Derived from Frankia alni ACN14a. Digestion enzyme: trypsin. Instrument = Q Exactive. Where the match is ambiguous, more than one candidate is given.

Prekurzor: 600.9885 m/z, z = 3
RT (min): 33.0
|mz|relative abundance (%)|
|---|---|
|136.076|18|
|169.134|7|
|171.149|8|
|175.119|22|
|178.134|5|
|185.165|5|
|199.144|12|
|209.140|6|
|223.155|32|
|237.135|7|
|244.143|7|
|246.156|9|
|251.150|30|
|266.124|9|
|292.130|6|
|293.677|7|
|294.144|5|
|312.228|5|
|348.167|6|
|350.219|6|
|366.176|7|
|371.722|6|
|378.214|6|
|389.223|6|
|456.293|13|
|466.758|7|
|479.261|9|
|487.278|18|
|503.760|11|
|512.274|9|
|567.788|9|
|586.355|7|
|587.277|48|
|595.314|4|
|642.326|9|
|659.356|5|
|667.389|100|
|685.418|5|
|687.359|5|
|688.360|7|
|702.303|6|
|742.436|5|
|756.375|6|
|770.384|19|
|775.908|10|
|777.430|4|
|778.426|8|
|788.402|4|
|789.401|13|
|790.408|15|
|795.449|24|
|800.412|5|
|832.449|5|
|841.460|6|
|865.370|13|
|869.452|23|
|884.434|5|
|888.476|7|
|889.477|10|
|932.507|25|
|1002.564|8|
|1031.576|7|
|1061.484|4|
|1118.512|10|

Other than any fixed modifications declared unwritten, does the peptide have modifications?
No modifications to list.

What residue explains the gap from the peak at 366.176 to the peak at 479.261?
Difference 113.085, in line with leucine or isoleucine (L/I) (residue mass 113.084).

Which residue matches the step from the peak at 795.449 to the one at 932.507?
The two peaks differ by 137.058; this matches histidine (H), residue mass 137.059.

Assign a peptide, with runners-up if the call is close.
HLDLYQVHQPNPAIR
Est. probability: 99%

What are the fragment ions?
175.119 [y1], 456.293 [y4], 667.389 [y6], 795.449 [y7], 932.507 [y8], 466.758 [y8++], 1031.576 [y9], 775.908 [y13++], 832.449 [y14++], 251.150 [b2], 366.176 [b3], 479.261 [b4], 642.326 [b5], 770.384 [b6], 869.452 [b7], 503.760 [b8++], 567.788 [b9++], 778.426 [y7-NH3], 348.167 [b3-H2O], 223.155 [a2], 841.460 [a7], 595.314 [p-NH3+++], 266.124 [internal-HQ], 292.130 [internal-YQ], 136.076 [imm Y]
Probable second peptide in the scan: HVIHVVGPVYDPAEDR/3 at m/z 601.64, with 237.135 [b2], 350.219 [b3], 487.278 [b4], 587.277 [y5], 685.418 [b6], 702.303 [y6], 742.436 [b7], 865.370 [y7], 1061.484 [y9], 1118.512 [y10]